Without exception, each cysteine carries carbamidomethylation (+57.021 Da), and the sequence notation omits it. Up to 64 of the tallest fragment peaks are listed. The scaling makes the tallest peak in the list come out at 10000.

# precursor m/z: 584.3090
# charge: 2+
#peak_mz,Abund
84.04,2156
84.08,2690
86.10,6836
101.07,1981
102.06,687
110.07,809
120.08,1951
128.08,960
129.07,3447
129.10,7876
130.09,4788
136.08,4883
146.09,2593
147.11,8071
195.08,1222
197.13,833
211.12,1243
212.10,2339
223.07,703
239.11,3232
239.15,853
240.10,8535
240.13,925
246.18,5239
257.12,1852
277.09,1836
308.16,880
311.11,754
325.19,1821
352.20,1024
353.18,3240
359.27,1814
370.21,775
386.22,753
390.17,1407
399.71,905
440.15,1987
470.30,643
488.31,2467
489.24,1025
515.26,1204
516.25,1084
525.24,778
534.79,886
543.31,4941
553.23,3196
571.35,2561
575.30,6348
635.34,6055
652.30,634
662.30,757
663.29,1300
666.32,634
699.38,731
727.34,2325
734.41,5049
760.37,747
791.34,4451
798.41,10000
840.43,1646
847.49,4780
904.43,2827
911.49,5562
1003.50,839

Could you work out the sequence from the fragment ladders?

The neutral mass of the precursor (m/z 584.3090, 2+) is 1166.603 Da.

y series from the C-terminal end, starting value H2O + H+ (19.018):
y1 147.11: +128.09 = K
y2 246.18: +99.07 = V
y3 359.27: +113.09 = L/I
y4 488.31: +129.04 = E
y5 635.34: +147.03 = M(+15.99)
y6 798.41: +163.07 = Y
y7 911.49: +113.08 = L/I
MH+ exceeds the last y ion by 256.12, corresponding to perhaps Q + Q

Reading from the N-terminal end, the b series starts at a proton (1.007):
b2 257.12: +256.11 = perhaps Q + Q
b3 370.21: +113.09 = L/I

Partial sequence: <gap 256.11>LYM[Oxidation]ELVK. I and L are not distinguished.

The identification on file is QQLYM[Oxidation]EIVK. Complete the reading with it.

- QQ: calculated 256.117, observed 256.11
Its calculated mass is 1166.601 Da, and the precursor gives 1166.603.

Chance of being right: 0.99
Assigned peaks: 147.11: y1, 246.18: y2, 359.27: y3, 488.31: y4, 635.34: y5, 798.41: y6, 399.71: y6++, 911.49: y7, 257.12: b2, 370.21: b3, 129.10: y1-H2O, 130.09: y1-NH3, 470.30: y4-H2O, 571.35: y5-CH4SO, 734.41: y6-CH4SO, 847.49: y7-CH4SO, 239.11: b2-H2O, 240.10: b2-NH3, 352.20: b3-H2O, 353.18: b3-NH3, 515.26: b4-H2O, 516.25: b4-NH3, 662.30: b5-H2O, 663.29: b5-NH3, 791.34: b6-H2O, 904.43: b7-H2O, 1003.50: b8-H2O, 101.07: a1, 575.30: precursor-H2O++, 277.09: int M[Oxidation]E, 311.11: int YM[Oxidation], 390.17: int M[Oxidation]EI, 440.15: int YM[Oxidation]E, 489.24: int M[Oxidation]EIV, 553.23: int LYM[Oxidation]E, 84.04: imm E-H2O, 84.08: imm K-NH3, 86.10: imm L/I, 102.06: imm E, 136.08: imm Y